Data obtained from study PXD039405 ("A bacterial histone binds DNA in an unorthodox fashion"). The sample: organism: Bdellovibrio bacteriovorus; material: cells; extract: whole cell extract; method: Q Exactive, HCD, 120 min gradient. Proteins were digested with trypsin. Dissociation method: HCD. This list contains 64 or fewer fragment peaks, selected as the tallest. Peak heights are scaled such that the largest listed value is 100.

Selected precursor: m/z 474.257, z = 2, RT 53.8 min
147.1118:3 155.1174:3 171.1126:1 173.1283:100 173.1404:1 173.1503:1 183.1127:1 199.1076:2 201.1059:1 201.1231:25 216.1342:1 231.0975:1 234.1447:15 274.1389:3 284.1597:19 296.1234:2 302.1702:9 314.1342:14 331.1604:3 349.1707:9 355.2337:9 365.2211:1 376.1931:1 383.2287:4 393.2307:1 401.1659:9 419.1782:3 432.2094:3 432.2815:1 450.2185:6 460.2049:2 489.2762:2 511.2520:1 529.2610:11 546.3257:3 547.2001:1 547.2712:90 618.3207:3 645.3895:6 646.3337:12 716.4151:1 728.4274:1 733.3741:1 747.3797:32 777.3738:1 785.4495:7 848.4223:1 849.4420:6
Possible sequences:
1. SLTVPTDSK (prob. 99%)
Modified residues: none | Elemental formula: C40H70N10O16 | Theoretical neutral mass: 946.4971 Da | Bond coverage: 7 of 8 | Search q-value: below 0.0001 | Protein: UDP-3-O-acylglucosamine N-acyltransferase (lpxD, Q6MPA8) | Taxon: Bdellovibrio bacteriovorus | Residues whose order the peaks leave open: S1-L2
What each peak is:
173.1283: a2
547.2712: y5
747.3797: y7
201.1231: b2
284.1597: b3-H2O
234.1447: y2
314.1342: int(PTD)
646.3337: y6
529.2610: y5-H2O
349.1707: y3
302.1702: b3
401.1659: int(PTDS)
450.2185: y4
383.2287: b4-H2O
274.1389: y5++
147.1118: y1
432.2094: y4-H2O
331.1604: y3-H2O
296.1234: int(PTD-H2O)
199.1076: int(PT)
183.1127: b2-H2O
171.1126: int(PT-CO)
216.1342: y2-H2O